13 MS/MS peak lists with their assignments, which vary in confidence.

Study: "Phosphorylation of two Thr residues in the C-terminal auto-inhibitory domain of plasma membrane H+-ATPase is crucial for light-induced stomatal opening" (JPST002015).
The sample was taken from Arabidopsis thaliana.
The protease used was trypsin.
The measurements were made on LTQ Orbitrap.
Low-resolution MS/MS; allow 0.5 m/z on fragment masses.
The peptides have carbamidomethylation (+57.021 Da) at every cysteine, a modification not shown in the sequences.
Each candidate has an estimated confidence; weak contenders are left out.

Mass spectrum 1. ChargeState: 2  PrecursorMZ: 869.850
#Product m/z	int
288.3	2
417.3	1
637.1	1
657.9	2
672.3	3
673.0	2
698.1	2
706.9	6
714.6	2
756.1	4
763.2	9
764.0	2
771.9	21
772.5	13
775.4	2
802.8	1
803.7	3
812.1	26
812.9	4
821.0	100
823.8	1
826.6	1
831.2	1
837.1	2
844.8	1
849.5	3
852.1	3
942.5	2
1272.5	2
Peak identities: 288.3 is y2 +LR | 417.3 is y3 +E | 775.4 is y6 +TKE | 942.5 is y7 +S[Phospho] | 672.3 is y11++ | 756.1 is y12++ +S[Phospho] | 812.1 is y13++ +L | 706.9 is y12-H3PO4++ | 763.2 is y13-H3PO4++ | 821.0 is precursor-H3PO4++
Likeliest peptide: DLS[Phospho]ASQDS[Phospho]TKEELR (0.80); alternatively DLS[Phospho]AS[Phospho]QDSTKEELR (0.10); alternatively DLS[Phospho]ASQDST[Phospho]KEELR (0.05)

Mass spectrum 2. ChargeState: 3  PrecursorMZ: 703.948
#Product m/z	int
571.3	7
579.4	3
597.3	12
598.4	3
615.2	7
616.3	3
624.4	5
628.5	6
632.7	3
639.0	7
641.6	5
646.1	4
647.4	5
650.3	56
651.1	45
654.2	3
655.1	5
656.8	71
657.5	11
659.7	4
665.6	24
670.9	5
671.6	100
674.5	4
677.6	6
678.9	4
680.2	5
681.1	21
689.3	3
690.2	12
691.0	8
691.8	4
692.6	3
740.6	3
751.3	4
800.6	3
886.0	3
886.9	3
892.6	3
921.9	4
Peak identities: 647.4 is y5 | 615.2 is b7-H3PO4 | 665.6 is b12-H2O++ | 650.3 is y11-H3PO4++ or y10++ | 671.6 is precursor-H3PO4+++ | 616.3 is b7-H3PO4 13C
Likeliest peptide: TS[Phospho]AGNSDPRTS[Phospho]NDLEMVR (0.50); alternatively T[Phospho]SAGNSDPRTS[Phospho]NDLEMVR (0.15); alternatively TS[Phospho]AGNSDPRT[Phospho]SNDLEMVR (0.15); alternatively T[Phospho]SAGNSDPRT[Phospho]SNDLEMVR (0.05)

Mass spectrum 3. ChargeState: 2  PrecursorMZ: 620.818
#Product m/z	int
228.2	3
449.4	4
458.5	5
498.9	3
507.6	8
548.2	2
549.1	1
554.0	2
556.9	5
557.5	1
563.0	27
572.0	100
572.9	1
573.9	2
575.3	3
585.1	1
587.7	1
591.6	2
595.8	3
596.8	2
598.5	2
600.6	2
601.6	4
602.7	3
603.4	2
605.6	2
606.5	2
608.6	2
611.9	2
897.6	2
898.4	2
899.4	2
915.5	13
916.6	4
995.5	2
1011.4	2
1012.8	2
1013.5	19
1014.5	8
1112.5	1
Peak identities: 1013.5 is y9 | 556.9 is y10++ +V | 228.2 is b2 +KV | 915.5 is y9-H3PO4 | 507.6 is y9++ or b5-H3PO4 | 572.0 is precursor-H3PO4++
Likeliest peptide: KVPS[Phospho]LSSLSSR (0.35); alternatively KVPSLSSLSS[Phospho]R (0.30); alternatively KVPSLS[Phospho]SLSSR (0.10); alternatively KVPSLSS[Phospho]LSSR (0.10)

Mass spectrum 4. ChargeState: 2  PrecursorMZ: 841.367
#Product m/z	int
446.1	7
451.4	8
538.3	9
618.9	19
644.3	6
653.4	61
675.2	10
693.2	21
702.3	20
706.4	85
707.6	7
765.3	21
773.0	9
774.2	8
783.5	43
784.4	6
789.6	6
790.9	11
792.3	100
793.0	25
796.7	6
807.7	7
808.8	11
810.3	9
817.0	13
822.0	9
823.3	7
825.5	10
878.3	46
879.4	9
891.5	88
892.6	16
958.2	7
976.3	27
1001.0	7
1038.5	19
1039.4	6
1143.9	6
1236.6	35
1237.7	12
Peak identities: 451.4 is y3 +YLR | 538.3 is y4 +S | 706.4 is y6 +PA | 891.5 is y8 +GQ | 1038.5 is y9 +F | 1236.6 is y11 +PT | 618.9 is y11++ | 702.3 is y12++ +S[Phospho] | 446.1 is b3 +DYS[Phospho] | 644.3 is b5 +PT | 976.3 is b8 +FGQ | 653.4 is y12-H3PO4++ | 693.2 is b6-H3PO4 | 878.3 is b8-H3PO4 | 958.2 is b8-H2O | 792.3 is precursor-H3PO4++ | 879.4 is b8-H3PO4 13C | 892.6 is y8 13C | 1039.4 is y9 13C | 1237.7 is y11 13C
Likeliest peptide: DYS[Phospho]PTFGQPASYLR (0.99)

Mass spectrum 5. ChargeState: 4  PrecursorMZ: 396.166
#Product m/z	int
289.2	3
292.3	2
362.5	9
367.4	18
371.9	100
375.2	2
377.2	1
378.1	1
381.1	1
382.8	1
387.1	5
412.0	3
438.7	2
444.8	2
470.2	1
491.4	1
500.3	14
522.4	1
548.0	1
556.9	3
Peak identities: 289.2 is y2 +NR | 292.3 is y4++ +LT[Phospho] | 500.3 is b9++ | 556.9 is b10++ +L | 412.0 is y11-H3PO4+++ | 371.9 is precursor-H3PO4++++
Likeliest peptide: SYSHDHTGNLT[Phospho]NR (0.70); alternatively S[Phospho]YSHDHTGNLTNR (0.10); alternatively SYS[Phospho]HDHTGNLTNR (0.10)

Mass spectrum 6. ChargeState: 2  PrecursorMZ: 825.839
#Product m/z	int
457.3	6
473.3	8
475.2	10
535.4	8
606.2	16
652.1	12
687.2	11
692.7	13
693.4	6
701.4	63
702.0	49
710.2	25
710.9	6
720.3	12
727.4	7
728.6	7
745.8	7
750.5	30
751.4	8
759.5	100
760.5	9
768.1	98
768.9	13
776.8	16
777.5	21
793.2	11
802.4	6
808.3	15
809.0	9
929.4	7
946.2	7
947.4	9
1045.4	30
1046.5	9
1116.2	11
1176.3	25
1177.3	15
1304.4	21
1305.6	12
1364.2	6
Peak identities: 475.2 is y4 | 606.2 is y5 +M | 1116.2 is y9 | 1364.2 is y11 +FT | 535.4 is b5 | 702.0 is b6 +S[Phospho] | 946.2 is b8 +ED | 1045.4 is b9 +V | 1176.3 is b10 +M | 1304.4 is b11 +Q | 759.5 is b13++ +NV | 457.3 is y4-H2O | 687.2 is y6-H2O | 802.4 is y7-H2O | 929.4 is b8-NH3 | 947.4 is b9-H3PO4 | 776.8 is precursor-H3PO4++ | 1046.5 is b9 13C | 1177.3 is b10 13C | 1305.6 is b11 13C
Likeliest peptide: GTKFTS[Phospho]EDVMQNVD (0.90); alternatively GTKFT[Phospho]SEDVMQNVD (0.05)

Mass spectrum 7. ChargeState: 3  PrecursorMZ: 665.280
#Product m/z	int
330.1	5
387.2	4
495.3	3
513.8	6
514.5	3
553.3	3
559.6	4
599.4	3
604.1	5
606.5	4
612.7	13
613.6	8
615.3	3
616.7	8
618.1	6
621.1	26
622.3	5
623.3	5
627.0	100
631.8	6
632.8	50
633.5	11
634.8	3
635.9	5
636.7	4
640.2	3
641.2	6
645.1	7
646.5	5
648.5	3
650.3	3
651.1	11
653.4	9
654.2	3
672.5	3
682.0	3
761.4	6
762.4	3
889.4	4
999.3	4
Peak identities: 889.4 is y8 | 513.8 is y9++ +H | 612.7 is y11++ +PT | 387.2 is b3 +RDD | 553.3 is b9++ | 599.4 is y5-H2O | 640.2 is b12-H3PO4++ | 632.8 is precursor-H3PO4+++
Likeliest peptide: RDDESS[Phospho]PTHQGSELAER (0.70); alternatively RDDES[Phospho]SPTHQGSELAER (0.20)

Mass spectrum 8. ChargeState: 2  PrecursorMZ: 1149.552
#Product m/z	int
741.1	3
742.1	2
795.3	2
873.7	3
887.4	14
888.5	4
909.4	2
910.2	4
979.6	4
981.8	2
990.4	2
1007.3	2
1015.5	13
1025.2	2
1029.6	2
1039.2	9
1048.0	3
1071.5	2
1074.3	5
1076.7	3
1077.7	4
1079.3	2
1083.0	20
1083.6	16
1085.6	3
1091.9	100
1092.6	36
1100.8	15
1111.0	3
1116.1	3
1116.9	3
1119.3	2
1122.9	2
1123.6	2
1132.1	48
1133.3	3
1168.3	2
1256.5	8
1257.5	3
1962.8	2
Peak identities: 887.4 is y8 | 1015.5 is y9 +K | 1256.5 is y11 +LQ | 979.6 is y17++ | 1085.6 is y19++ +LV | 1048.0 is b18++ | 873.7 is y16-H3PO4++ | 909.4 is b8-H2O | 910.2 is b8-NH3 | 1962.8 is b17-NH3 | 1039.2 is b18-H2O++ | 1100.8 is precursor-H3PO4++ | 888.5 is y8 13C | 1257.5 is y11 13C
Likeliest peptide: QLVNS[Phospho]SFADLQKPQTELDGK (0.50); alternatively QLVNSS[Phospho]FADLQKPQTELDGK (0.45)

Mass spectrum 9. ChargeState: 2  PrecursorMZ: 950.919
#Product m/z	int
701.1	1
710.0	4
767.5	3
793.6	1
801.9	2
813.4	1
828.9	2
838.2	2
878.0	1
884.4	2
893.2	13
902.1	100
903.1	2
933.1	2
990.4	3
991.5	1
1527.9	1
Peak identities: 990.4 is y7 | 710.0 is y11++ | 767.5 is y12++ +D | 813.4 is b8-H3PO4 | 893.2 is b8-H2O | 1527.9 is b13-H3PO4 | 828.9 is b14-H3PO4++ | 902.1 is precursor-H3PO4++ | 991.5 is y7 13C
Likeliest peptide: SLS[Phospho]DISLDYHREEEK (0.70); alternatively S[Phospho]LSDISLDYHREEEK (0.15)

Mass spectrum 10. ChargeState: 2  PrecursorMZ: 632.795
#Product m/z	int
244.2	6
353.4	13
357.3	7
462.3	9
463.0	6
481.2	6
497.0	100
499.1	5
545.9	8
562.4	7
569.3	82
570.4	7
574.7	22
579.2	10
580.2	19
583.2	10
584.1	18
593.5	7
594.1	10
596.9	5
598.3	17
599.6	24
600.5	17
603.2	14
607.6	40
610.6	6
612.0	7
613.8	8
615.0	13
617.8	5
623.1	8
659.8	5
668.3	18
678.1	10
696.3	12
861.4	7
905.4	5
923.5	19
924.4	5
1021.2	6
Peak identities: 357.3 is y3 +LPK | 569.3 is y5 +PD | 668.3 is y6 +V | 462.3 is y9++ +PSA | 545.9 is y10++ +S[Phospho] | 696.3 is b7 | 1021.2 is b10 +PDL | 905.4 is y9-H2O | 497.0 is y10-H3PO4++ | 499.1 is b6-H3PO4 | 579.2 is b6-H2O | 598.3 is b7-H3PO4 | 678.1 is b7-H2O | 580.2 is y11-H2O++ or b6-NH3 | 923.5 is y9 or b10-H3PO4 | 584.1 is precursor-H3PO4++ | 570.4 is y5 13C
Likeliest peptide: SSS[Phospho]PSAVPDLPK (0.90)

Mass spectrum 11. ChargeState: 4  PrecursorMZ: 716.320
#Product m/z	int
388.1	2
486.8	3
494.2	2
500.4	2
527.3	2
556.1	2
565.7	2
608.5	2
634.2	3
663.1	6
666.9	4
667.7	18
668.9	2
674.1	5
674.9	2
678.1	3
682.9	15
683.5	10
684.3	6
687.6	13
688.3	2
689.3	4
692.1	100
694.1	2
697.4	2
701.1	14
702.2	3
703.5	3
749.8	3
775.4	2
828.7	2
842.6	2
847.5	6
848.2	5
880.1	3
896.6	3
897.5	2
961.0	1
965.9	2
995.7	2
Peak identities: 682.9 is y12++ | 688.3 is b6 | 486.8 is b9++ +GNI | 896.6 is b17++ | 701.1 is b14-H3PO4++ | 995.7 is b19-H3PO4++ | 692.1 is precursor-H3PO4++++
Likeliest peptide: SHLRPPGNISGSQS[Phospho]PPVES[Phospho]PGSYHSK (0.50); alternatively SHLRPPGNISGS[Phospho]QSPPVES[Phospho]PGSYHSK (0.20); alternatively SHLRPPGNIS[Phospho]GSQSPPVES[Phospho]PGSYHSK (0.20)

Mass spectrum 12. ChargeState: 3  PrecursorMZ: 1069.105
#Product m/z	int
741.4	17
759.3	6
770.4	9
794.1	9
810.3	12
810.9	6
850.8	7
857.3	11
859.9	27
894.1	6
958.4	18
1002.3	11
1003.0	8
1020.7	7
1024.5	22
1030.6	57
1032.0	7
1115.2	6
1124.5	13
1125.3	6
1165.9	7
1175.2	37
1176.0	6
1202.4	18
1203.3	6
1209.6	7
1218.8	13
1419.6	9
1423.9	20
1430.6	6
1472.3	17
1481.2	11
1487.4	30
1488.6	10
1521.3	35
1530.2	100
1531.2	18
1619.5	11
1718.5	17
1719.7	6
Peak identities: 770.4 is y7 | 857.3 is y8 +S | 1202.4 is y11 +DET | 1430.6 is y13 +DL | 1487.4 is y14 +G | 794.1 is y15++ +V | 894.1 is y17++ +EA | 1032.0 is y19++ +FE | 1419.6 is b12 | 1619.5 is b14 +EA | 810.3 is b14++ | 1718.5 is b15 +V | 859.9 is b15++ | 1002.3 is b18++ +GDL | 1124.5 is b20++ +DE | 1175.2 is b21++ +T | 1218.8 is b22++ +S | 1423.9 is b25++ +S[Phospho]NE | 1530.2 is b28++ +GGV | 759.3 is y8-H3PO4 | 850.8 is b15-H2O++ | 1165.9 is b21-H2O++ | 1209.6 is b22-H2O++ | 1481.2 is b28-H3PO4++ | 1521.3 is b28-H2O++ | 958.4 is y9 or y18++ | 1203.3 is y11 13C | 1719.7 is b15 13C
Likeliest peptide: SSMVEHEVEDFEEAVGDLDETSS[Phospho]NEGGVK (0.60); alternatively SSMVEHEVEDFEEAVGDLDETS[Phospho]SNEGGVK (0.25)

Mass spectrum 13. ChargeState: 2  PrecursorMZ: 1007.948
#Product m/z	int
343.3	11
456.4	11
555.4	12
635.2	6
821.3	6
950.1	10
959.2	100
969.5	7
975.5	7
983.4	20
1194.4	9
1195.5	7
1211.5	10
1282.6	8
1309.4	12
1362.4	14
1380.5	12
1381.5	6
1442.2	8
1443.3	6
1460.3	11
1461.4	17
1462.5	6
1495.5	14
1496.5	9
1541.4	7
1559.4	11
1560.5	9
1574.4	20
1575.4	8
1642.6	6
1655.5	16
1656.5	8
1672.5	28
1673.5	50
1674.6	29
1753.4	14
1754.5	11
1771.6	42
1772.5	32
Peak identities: 343.3 is y3 +VPK | 555.4 is y5 +VL | 1194.4 is y10 | 1309.4 is y11 +D | 1380.5 is y12 +A | 1495.5 is y13 +D | 1642.6 is y14 +F | 635.2 is b6 | 821.3 is b8 +AD | 1460.3 is b13 | 1559.4 is b14 +V | 1672.5 is b15 +L | 1771.6 is b16 +V | 1211.5 is y11-H3PO4 | 1282.6 is y12-H3PO4 | 1362.4 is b13-H3PO4 | 1442.2 is b13-H2O | 1461.4 is b14-H3PO4 | 1541.4 is b14-H2O | 1655.5 is b15-NH3 | 1673.5 is b16-H3PO4 | 1753.4 is b16-H2O | 959.2 is precursor-H3PO4++ | 1195.5 is y10 13C | 1381.5 is y12 13C | 1443.3 is b13-H2O 13C | 1462.5 is b14-H3PO4 13C | 1496.5 is y13 13C | 1560.5 is b14 13C | 1656.5 is b15-NH3 13C | 1674.6 is b16-H3PO4 13C | 1754.5 is b16-H2O 13C | 1772.5 is b16 13C
Likeliest peptide: VSADFDADS[Phospho]DDEIVLVPK (0.99)